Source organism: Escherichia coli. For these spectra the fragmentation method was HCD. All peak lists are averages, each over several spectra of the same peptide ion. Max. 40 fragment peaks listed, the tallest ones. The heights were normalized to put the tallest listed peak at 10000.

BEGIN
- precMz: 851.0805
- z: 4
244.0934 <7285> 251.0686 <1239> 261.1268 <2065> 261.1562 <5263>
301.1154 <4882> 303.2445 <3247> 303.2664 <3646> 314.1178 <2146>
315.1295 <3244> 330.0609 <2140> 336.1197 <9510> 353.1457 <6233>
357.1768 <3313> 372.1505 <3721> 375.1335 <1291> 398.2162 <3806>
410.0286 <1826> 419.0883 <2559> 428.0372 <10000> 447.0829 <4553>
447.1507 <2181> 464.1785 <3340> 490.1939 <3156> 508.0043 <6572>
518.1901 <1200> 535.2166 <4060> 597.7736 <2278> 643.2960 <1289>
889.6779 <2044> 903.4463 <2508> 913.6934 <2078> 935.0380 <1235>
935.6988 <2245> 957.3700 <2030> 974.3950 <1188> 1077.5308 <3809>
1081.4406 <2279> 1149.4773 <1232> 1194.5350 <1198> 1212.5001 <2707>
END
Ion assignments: y3 261.1562 | internal-GDQ 301.1154 | internal-DQA 315.1295 | b3 336.1197 | internal-GDQA 372.1505 | internal-AGMD 375.1335 | y4 398.2162 | b4-NH3 447.1507 | b4 464.1785 | b5-NH3 518.1901 | b5 535.2166 | y6 643.2960 | y11 1212.5001
Best candidate: YGDQAMAGMDHSQMMGHM(ox)GHGNM(ox)NHMNHGGK
Probability: 15%
Other candidates: YGDQAMAGMDHSQM(ox)MGHMGHGNM(ox)NHMNHGGK, probability 15%; YGDQAMAGMDHSQMM(ox)GHMGHGNM(ox)NHMNHGGK, probability 10%; YGDQAMAGM(ox)DHSQMMGHMGHGNM(ox)NHMNHGGK, probability 10%